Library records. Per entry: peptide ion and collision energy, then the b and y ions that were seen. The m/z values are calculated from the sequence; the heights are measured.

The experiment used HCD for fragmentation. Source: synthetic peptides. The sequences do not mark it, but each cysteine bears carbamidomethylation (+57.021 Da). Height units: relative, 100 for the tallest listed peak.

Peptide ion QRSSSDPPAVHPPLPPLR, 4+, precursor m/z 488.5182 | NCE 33
<peaks>
{175.119, 14.0%} [y1]
{241.658, 5.0%} [y4^2]
{288.203, 1.0%} [y2]
{331.149, 6.0%} [b6^2]
{346.726, 2.0%} [y6^2]
{379.675, 2.0%} [b7^2]
{385.256, 5.0%} [y3]
{395.253, 46.0%} [y7^2]
{398.577, 2.0%} [y11^3]
{430.928, 12.0%} [y12^3]
{459.231, 5.0%} [b4]
{463.782, 14.0%} [y8^2]
{482.309, 25.0%} [y4]
{546.263, 10.0%} [b5]
{548.835, 4.0%} [y10^2]
{595.393, 2.0%} [y5]
{597.361, 43.0%} [y11^2]
{630.310, 1.0%} [b12^2]
{645.888, 24.0%} [y12^2]
{661.290, 100.0%} [b6]
{692.445, 29.0%} [y6]
{703.401, 1.0%} [y13^2]
{758.343, 1.0%} [b7]
{789.498, 92.0%} [y7]
{926.557, 9.0%} [y8]
</peaks>

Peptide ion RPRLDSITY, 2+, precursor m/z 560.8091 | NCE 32
<peaks>
{182.081, 23.0%} [y1]
{254.161, 4.0%} [b2]
{262.177, 1.0%} [b4^2]
{283.129, 31.0%} [y2]
{319.690, 100.0%} [b5^2]
{363.206, 28.0%} [b6^2]
{410.262, 1.0%} [b3]
{419.748, 14.0%} [b7^2]
{470.272, 27.0%} [b8^2]
{638.373, 4.0%} [b5]
{725.405, 2.0%} [b6]
{838.489, 4.0%} [b7]
{867.457, 2.0%} [y7]
{964.510, 12.0%} [y8]
</peaks>

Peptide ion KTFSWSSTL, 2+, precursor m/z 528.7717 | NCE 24
<peaks>
{132.102, 75.0%} [y1]
{230.150, 6.0%} [b2]
{233.150, 65.0%} [y2]
{320.182, 11.0%} [y3]
{325.668, 4.0%} [b5^2]
{369.184, 4.0%} [b6^2]
{377.218, 12.0%} [b3]
{407.214, 16.0%} [y4]
{463.224, 4.0%} [b8^2]
{464.250, 11.0%} [b4]
{593.293, 9.0%} [y5]
{650.330, 48.0%} [b5]
{680.325, 6.0%} [y6]
{737.362, 34.0%} [b6]
{824.394, 56.0%} [b7]
{827.393, 3.0%} [y7]
{925.441, 100.0%} [b8]
</peaks>

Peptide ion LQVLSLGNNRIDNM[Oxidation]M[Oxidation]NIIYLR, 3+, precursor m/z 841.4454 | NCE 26
<peaks>
{175.119, 4.0%} [y1]
{242.150, 100.0%} [b2]
{288.203, 2.0%} [y2]
{341.218, 46.0%} [b3]
{451.266, 4.0%} [y3]
{454.302, 7.0%} [b4]
{541.334, 3.0%} [b5]
{564.350, 5.0%} [y4]
{654.419, 2.0%} [b6]
{791.477, 2.0%} [y6]
{792.405, 2.0%} [y12^2]
{849.427, 2.0%} [y13^2]
{906.448, 8.0%} [y14^2]
{934.959, 50.0%} [y15^2]
{991.501, 26.0%} [y16^2]
{1035.017, 69.0%} [y17^2]
{1091.559, 62.0%} [y18^2]
{1141.093, 65.0%} [y19^2]
{1199.591, 4.0%} [y9]
</peaks>

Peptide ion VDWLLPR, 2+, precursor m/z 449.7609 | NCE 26
<peaks>
{175.119, 8.0%} [y1]
{215.103, 38.0%} [b2]
{272.172, 41.0%} [y2]
{342.713, 21.0%} [y5^2]
{385.256, 82.0%} [y3]
{401.182, 21.0%} [b3]
{498.340, 89.0%} [y4]
{514.266, 4.0%} [b4]
{684.419, 100.0%} [y5]
{799.446, 68.0%} [y6]
</peaks>

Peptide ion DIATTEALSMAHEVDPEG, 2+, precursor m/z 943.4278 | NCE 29
<peaks>
{205.082, 5.0%} [y2]
{229.118, 27.0%} [b2]
{300.155, 20.0%} [b3]
{302.135, 100.0%} [y3]
{401.203, 10.0%} [b4]
{417.162, 27.0%} [y4]
{631.293, 6.0%} [b6]
{702.330, 10.0%} [b7]
{782.332, 11.0%} [y7]
{815.415, 5.0%} [b8]
{853.369, 7.0%} [y8]
{984.409, 6.0%} [y9]
{1071.441, 17.0%} [y10]
{1184.525, 12.0%} [y11]
{1241.583, 5.0%} [b12]
{1255.562, 7.0%} [y12]
{1370.626, 5.0%} [b13]
{1384.605, 3.0%} [y13]
{1469.694, 5.0%} [b14]
{1485.653, 3.0%} [y14]
{1584.721, 5.0%} [b15]
</peaks>

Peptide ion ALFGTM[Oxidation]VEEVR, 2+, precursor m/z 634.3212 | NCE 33
<peaks>
{175.119, 25.0%} [y1]
{185.128, 76.0%} [b2]
{274.187, 44.0%} [y2]
{332.197, 7.0%} [b3]
{389.218, 3.0%} [b4]
{389.692, 11.0%} [y6^2]
{403.230, 22.0%} [y3]
{440.216, 23.0%} [y7^2]
{468.726, 5.0%} [y8^2]
{490.266, 2.0%} [b5]
{532.273, 50.0%} [y4]
{542.261, 56.0%} [y9^2]
{598.803, 3.0%} [y10^2]
{631.341, 63.0%} [y5]
{637.301, 2.0%} [b6]
{736.370, 2.0%} [b7]
{778.376, 37.0%} [y6]
{879.424, 24.0%} [y7]
{936.445, 100.0%} [y8]
{1083.514, 51.0%} [y9]
</peaks>

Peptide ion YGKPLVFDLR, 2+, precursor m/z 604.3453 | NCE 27
<peaks>
{175.119, 2.0%} [y1]
{221.092, 1.0%} [b2]
{288.203, 40.0%} [y2]
{349.187, 16.0%} [b3]
{403.230, 1.0%} [y3]
{430.255, 7.0%} [y7^2]
{446.240, 2.0%} [b4]
{494.303, 12.0%} [y8^2]
{522.814, 5.0%} [y9^2]
{550.298, 5.0%} [y4]
{559.324, 2.0%} [b5]
{649.367, 5.0%} [y5]
{658.392, 4.0%} [b6]
{762.451, 4.0%} [y6]
{859.504, 100.0%} [y7]
{920.488, 13.0%} [b8]
</peaks>

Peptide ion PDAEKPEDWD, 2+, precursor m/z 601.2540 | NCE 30
<peaks>
{134.045, 38.0%} [y1]
{213.087, 100.0%} [b2]
{284.124, 33.0%} [b3]
{320.124, 22.0%} [y2]
{413.167, 54.0%} [b4]
{441.696, 22.0%} [b8^2]
{534.735, 55.0%} [b9^2]
{541.262, 31.0%} [b5]
{661.246, 80.0%} [y5]
{767.357, 15.0%} [b7]
{789.341, 35.0%} [y6]
{882.384, 60.0%} [b8]
{918.384, 14.0%} [y7]
{989.421, 66.0%} [y8]
{1068.463, 8.0%} [b9]
{1104.448, 86.0%} [y9]
</peaks>

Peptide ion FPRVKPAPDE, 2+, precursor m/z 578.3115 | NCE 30
<peaks>
{148.060, 11.0%} [y1]
{263.087, 8.0%} [y2]
{360.140, 100.0%} [y3]
{363.227, 12.0%} [b6^2]
{398.745, 11.0%} [b7^2]
{401.230, 4.0%} [b3]
{431.177, 6.0%} [y4]
{447.271, 12.0%} [b8^2]
{456.251, 4.0%} [y8^2]
{500.298, 2.0%} [b4]
{504.777, 62.0%} [y9^2]
{528.230, 16.0%} [y5]
{628.393, 33.0%} [b5]
{656.325, 1.0%} [y6]
{725.446, 5.0%} [b6]
{755.393, 2.0%} [y7]
{796.483, 77.0%} [b7]
{911.495, 4.0%} [y8]
{1008.547, 2.0%} [y9]
</peaks>

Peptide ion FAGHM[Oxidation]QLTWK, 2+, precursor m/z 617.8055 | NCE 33
<peaks>
{147.113, 100.0%} [y1]
{219.113, 28.0%} [b2]
{276.134, 6.0%} [b3]
{333.192, 78.0%} [y2]
{401.189, 2.0%} [b7^2]
{413.193, 25.0%} [b4]
{434.240, 45.0%} [y3]
{451.713, 5.0%} [b8^2]
{480.242, 45.0%} [y7^2]
{508.753, 68.0%} [y8^2]
{544.271, 50.0%} [y9^2]
{547.324, 13.0%} [y4]
{560.229, 12.0%} [b5]
{675.382, 22.0%} [y5]
{688.287, 12.0%} [b6]
{801.371, 20.0%} [b7]
{822.418, 41.0%} [y6]
{902.419, 19.0%} [b8]
{959.477, 7.0%} [y7]
{1016.498, 24.0%} [y8]
{1087.535, 4.0%} [y9]
{1088.498, 9.0%} [b9]
</peaks>